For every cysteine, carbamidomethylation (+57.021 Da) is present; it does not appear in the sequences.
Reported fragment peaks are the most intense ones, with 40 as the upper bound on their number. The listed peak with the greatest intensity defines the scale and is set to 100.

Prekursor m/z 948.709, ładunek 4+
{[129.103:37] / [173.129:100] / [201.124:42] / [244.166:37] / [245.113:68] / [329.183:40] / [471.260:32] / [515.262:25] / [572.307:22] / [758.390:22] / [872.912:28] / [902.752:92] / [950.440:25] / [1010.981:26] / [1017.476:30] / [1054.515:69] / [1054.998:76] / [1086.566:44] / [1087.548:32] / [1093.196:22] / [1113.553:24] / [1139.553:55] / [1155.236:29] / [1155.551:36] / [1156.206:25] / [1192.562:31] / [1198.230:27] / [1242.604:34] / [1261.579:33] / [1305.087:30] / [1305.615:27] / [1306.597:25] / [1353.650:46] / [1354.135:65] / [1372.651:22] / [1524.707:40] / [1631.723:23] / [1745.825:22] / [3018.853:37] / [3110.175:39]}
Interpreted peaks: 129.103 [y1-H2O] | 173.129 [a2] | 201.124 [b2] | 244.166 [y2] | 329.183 [b3] | 515.262 [b4] | 872.912 [y15++] | 902.752 [y24+++] | 1010.981 [y17++] | 1054.515 [y18++] | 1086.566 [b10] | 1093.196 [y30+++] | 1113.553 [y10] | 1139.553 [y20++] | 1242.604 [y11] | 1261.579 [y22++] | 1305.087 [y23++] | 1353.650 [y24++] | 1524.707 [y28++] | 1631.723 [y14]
Plausible peptides:
1. SLQWTKPSGTPSDEGISYILEMEEETSGYGFKPK - highly likely
Modified residues: none; Elemental formula: C169H255N39O58S; Matched intensity: 55%; Backbone bonds with an ion: 15 of 33; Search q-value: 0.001; Species: Mus musculus; Observed mass: 3790.807 Da; Cleavage: one end was not made by the enzyme; Order taken from the database: S1-L2, T5-K6, P7-T10, D13-E14, G15-I16, Y18-I19, E21-E23, E25-K32, P33-K34

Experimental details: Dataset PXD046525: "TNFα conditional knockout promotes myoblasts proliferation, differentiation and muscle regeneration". The sample was sourced from Mus musculus. Sample details: material: primary myoblasts; genotype: floxed control (Tnf flox); time: 2 days differentiation; extract: nuclear protein fraction. Cleaved with trypsin. Recorded with HCD fragmentation (instrument: Orbitrap Exploris 480).